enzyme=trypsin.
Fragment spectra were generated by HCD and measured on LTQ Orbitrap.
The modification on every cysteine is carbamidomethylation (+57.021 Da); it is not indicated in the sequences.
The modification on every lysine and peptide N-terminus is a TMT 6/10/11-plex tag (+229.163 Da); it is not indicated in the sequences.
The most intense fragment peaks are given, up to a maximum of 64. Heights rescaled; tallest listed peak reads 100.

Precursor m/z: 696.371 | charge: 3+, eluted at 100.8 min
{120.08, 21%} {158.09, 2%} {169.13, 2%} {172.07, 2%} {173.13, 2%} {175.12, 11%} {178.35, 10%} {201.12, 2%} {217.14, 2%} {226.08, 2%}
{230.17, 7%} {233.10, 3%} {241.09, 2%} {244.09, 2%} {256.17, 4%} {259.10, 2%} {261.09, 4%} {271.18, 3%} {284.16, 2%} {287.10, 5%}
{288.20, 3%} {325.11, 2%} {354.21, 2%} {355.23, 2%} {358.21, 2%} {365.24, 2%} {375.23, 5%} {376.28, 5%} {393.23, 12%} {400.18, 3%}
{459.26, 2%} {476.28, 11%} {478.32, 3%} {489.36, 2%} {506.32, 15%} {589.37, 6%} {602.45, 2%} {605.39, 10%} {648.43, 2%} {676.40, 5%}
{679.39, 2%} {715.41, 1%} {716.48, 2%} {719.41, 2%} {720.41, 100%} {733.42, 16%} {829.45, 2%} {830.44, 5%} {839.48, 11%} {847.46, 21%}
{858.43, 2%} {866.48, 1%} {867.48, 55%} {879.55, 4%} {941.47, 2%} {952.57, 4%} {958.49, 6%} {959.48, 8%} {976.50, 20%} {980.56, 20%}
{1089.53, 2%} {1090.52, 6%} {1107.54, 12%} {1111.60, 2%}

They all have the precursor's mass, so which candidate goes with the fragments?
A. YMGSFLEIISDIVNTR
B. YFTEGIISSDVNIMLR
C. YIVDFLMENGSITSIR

Candidate C: YIVDFLMENGSITSIR. Compare the matched b and y ions: 3 for A, 3 for B and 17 for C.

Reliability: high
Matched peaks: 120.08 is Imm-F | 158.09 is y1-17 | 172.07 is int NG | 173.13 is int SI-28 | 175.12 is y1 | 201.12 is int SI | 226.08 is int EN-18 | 230.17 is intact tag | 233.10 is int ME-28 | 241.09 is int NGS-18 | 244.09 is int EN | 259.10 is int NGS | 261.09 is int ME | 271.18 is y2-17 | 288.20 is y2 | 358.21 is y3-17 | 365.24 is a1 | 375.23 is y3 | 393.23 is b1 | 459.26 is y4-17 | 476.28 is y4 | 478.32 is a2 | 506.32 is b2 | 589.37 is y5 | 605.39 is b3 | 676.40 is y6 | 715.41 is y7-18 | 720.41 is b4 | 733.42 is y7 | 829.45 is y8-18 | 830.44 is y8-17 | 839.48 is a5 | 847.46 is y8 | 867.48 is b5 | 952.57 is a6 | 958.49 is y9-18 | 959.48 is y9-17 | 976.50 is y9 | 980.56 is b6 | 1089.53 is y10-18 | 1090.52 is y10-17 | 1107.54 is y10 | 1111.60 is b7